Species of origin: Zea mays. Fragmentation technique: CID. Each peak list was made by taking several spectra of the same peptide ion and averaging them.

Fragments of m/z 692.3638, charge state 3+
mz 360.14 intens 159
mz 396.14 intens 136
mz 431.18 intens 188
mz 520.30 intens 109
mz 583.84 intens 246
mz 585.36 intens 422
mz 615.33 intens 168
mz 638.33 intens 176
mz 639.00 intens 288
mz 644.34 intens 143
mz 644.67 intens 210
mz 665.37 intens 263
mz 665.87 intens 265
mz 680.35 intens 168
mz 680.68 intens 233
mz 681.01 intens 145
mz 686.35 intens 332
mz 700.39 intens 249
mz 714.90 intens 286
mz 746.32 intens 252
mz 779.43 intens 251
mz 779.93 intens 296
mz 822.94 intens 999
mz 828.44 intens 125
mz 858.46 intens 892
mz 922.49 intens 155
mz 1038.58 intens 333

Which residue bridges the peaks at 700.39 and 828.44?
A residue mass of 128.06, that of glutamine (Q), matches the observed gap of 128.05.

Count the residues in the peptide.
Number of residues: 19.

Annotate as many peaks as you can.
585.36 is y5, 700.39 is y6, 828.44 is y7, 1038.58 is y9, 583.84 is y10++, 665.37 is y11++, 714.90 is y12++, 779.43 is y13++, 822.94 is y14++, 858.46 is y15++, 922.49 is y16++, 615.33 is y16+++, 644.34 is y17+++, 360.14 is b4, 431.18 is b5, 746.32 is b8, 686.35 is precursor-H2O+++, 644.67 is y17+++ M+1, 665.87 is y11++ M+1, 779.93 is y13++ M+1

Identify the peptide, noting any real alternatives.
#1 GSSQASEVYKPLQDPLISR, secure, 99%